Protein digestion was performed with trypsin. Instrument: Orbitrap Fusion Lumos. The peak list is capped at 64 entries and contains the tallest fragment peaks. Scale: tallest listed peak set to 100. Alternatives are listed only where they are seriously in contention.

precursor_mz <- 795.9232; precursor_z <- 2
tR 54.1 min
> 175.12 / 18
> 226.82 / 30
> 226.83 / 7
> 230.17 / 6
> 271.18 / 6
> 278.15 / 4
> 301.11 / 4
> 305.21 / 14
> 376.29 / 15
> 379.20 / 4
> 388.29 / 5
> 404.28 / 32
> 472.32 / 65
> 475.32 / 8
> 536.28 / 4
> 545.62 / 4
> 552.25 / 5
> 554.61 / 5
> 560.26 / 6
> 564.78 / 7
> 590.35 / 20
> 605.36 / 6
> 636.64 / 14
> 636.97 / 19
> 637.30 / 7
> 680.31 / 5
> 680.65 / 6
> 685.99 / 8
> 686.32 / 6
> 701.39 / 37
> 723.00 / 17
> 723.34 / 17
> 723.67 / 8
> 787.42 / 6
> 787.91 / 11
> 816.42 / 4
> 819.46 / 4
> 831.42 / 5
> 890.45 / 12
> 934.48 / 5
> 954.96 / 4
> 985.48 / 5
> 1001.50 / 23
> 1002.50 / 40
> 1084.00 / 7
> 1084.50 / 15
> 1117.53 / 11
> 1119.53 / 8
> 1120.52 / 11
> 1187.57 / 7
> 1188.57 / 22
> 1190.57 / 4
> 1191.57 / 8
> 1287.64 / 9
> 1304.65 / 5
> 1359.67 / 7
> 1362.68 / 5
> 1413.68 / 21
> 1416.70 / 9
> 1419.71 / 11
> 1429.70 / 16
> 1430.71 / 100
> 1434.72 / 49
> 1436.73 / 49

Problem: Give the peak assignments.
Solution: 175.12 (y1) | 472.32 (y4) | 701.39 (y6) | 816.42 (y7) | 1001.50 (y9) | 1187.57 (y11) | 404.28 (b1) | 475.32 (b2) | 590.35 (b3) | 890.45 (b6) | 1119.53 (b8) | 1190.57 (b9) | 271.18 (y2-NH3) | 376.29 (a1) | 787.42 (precursor-NH3^2) | 301.11 (internal-ADN) | 305.21 (tag ion) | 787.91 (precursor-NH3^2 iso1)

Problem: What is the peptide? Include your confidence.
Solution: [TMTpro]-VADNADNDALLR, probability 99%

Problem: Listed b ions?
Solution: b1, b2, b3, b6, b8 and b9.

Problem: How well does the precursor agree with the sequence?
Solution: The deviation from the calculated m/z of 795.9240 is -1.0 ppm.